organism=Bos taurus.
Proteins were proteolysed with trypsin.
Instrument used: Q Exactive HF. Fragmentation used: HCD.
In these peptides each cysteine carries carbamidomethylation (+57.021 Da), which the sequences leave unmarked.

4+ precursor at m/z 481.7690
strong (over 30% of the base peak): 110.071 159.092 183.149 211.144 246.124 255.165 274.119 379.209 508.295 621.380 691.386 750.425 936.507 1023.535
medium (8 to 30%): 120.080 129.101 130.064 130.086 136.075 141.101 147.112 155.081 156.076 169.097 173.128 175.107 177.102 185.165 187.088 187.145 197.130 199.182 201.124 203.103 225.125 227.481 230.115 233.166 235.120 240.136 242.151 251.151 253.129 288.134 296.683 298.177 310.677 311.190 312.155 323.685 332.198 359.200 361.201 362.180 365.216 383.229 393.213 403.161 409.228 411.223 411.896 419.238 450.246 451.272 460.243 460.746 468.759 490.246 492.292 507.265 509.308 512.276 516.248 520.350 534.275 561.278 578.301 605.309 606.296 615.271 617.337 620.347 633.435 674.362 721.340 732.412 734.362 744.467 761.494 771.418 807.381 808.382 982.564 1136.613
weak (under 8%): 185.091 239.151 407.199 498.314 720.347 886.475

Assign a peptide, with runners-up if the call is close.
* LQHLQAPLSWELVRPH	confident

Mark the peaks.
621.38 [y5], 183.15 [int PL-CO], 750.43 [y6], 159.09 [imm. W], 508.30 [y4], 379.21 [b3], 1023.54 [y8], 691.39 [b6], 246.12 [int SW-CO], 110.07 [imm. H], 274.12 [int SW], 211.14 [int PL], 936.51 [y7], 409.23 [y3], 620.35 [b5], 253.13 [y2], 298.18 [int PLS], 492.29 [b4], 156.08 [y1], 235.12 [y2-H2O], 403.16 [int SWE], 411.90 [y10^3], 771.42 [b7-NH3], 311.19 [y5^2], 1136.61 [y9], 674.36 [b6-NH3], 310.68 [b5^2], 512.28 [y8^2], 460.75 [y7-NH3^2 M+1], 617.34 [y10^2], 460.24 [y7-NH3^2], 173.13 [int LS-CO], 169.10 [int AP], 251.15 [int HL], 225.13 [b2-NH3], 468.76 [y7^2], 361.20 [b3-H2O], 362.18 [b3-NH3], 201.12 [int LS], 141.10 [int AP-CO], 242.15 [b2], 732.41 [y6-H2O], 507.27 [int QHLQ], 450.25 [int HLQA], 451.27 [b8^2]

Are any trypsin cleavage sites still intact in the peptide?
No site was missed.

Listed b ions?
b2, b3, b4, b5, b6 and b8.

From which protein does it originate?
Methyltransferase like 7A (METTL7A, Q3MHK8), residues 222 to 237.

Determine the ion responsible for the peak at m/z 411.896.
Ion: y10^3. m/z: 411.896. Corresponds to the last 10 residues (PLSWELVRPH), charge 3+.